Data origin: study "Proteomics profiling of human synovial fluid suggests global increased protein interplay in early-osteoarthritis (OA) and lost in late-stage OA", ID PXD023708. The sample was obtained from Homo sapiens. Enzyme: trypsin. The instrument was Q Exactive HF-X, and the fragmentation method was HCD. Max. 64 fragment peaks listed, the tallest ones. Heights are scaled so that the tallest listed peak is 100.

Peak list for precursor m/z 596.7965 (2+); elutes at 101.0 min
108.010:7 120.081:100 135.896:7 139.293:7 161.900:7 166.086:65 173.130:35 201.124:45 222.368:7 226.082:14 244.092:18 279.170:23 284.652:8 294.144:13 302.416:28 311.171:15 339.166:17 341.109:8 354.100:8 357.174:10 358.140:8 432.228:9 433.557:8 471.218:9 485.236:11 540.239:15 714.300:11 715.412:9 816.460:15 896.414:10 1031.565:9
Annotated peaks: [(120.081, "immonium F"), (166.086, "y1"), (173.130, "IS-CO internal"), (201.124, "IS internal"), (226.082, "b2-H2O"), (244.092, "b2"), (279.170, "y2"), (339.166, "b3-H2O"), (357.174, "b3"), (471.218, "NIQD internal"), (485.236, "b4"), (714.300, "b6"), (896.414, "b8-H2O")]
Match: ENIQDNISLF, probability 99%
Modifications: none
Chemical formula: C52H81N13O19
Calculated mass: 1191.5772 Da
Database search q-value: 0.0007
Protein match: Inter-alpha-trypsin inhibitor heavy chain H2 (ITIH2, P19823)
Termini: one end was not made by the enzyme
Order taken from the database: E1-N2, D5-N6, I7-S8